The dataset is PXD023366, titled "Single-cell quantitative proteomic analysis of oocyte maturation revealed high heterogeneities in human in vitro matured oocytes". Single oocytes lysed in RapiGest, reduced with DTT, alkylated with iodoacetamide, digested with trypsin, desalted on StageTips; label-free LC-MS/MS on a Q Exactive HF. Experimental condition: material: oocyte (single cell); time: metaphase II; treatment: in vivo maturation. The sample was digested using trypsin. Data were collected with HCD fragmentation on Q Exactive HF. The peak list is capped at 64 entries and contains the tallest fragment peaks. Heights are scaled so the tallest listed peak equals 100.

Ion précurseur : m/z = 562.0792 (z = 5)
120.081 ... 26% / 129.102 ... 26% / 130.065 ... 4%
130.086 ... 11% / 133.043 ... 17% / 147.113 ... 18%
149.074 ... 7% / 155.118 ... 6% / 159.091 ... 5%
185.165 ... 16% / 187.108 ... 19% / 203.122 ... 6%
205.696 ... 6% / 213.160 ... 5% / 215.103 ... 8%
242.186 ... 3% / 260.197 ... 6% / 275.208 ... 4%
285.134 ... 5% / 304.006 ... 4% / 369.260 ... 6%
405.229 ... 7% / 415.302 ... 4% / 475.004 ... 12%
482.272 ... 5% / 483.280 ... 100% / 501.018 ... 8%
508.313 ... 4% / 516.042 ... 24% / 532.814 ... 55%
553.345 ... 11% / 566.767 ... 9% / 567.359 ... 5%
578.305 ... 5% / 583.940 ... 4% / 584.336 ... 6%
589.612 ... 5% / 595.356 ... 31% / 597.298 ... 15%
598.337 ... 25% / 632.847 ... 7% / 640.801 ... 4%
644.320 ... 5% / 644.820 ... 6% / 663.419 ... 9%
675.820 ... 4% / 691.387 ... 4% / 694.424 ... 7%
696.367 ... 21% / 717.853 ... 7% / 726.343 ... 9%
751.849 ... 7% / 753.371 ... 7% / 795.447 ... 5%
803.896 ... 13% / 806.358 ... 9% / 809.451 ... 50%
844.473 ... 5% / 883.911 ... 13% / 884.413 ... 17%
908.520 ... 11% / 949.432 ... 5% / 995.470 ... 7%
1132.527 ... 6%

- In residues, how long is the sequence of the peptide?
  Length: 23 residues.

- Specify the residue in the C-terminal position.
  Lysine, symbol K.

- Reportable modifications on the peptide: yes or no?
  Modified: yes (carbamidomethylation on C11).

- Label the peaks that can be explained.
  m/z 147.113: y1+ +K
m/z 260.197: y2+ +L
m/z 508.313: y4+ +TF
m/z 995.470: y8+
m/z 1132.527: y9+ +H
m/z 566.767: y9++
m/z 675.820: y11++ +AF
m/z 726.343: y12++ +T
m/z 806.358: y13++ +C(cam)
m/z 369.260: b3+ +RLV
m/z 483.280: b8++
m/z 532.814: b9++ +V
m/z 598.337: b10++ +M
m/z 129.102: y1-H2O+
m/z 130.086: y1-NH3+
m/z 242.186: y2-H2O+
m/z 482.272: VRPE internal
m/z 120.081: imm. F
m/z 133.043: imm. C(cam)

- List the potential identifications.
  RLVRPEVDVMC(cam)TAFHDNEETFLK
Confidence in the match: 0.99
Close rivals: -

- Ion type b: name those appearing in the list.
  b3, b8, b9 and b10.

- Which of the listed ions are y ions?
  y1, y2, y4, y8, y9, y11, y12 and y13.

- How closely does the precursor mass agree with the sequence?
  That is an error of +0.6 ppm, since the calculated m/z is 562.0788.

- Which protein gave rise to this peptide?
  Albumin (ALB, P02768), residues 138 to 160.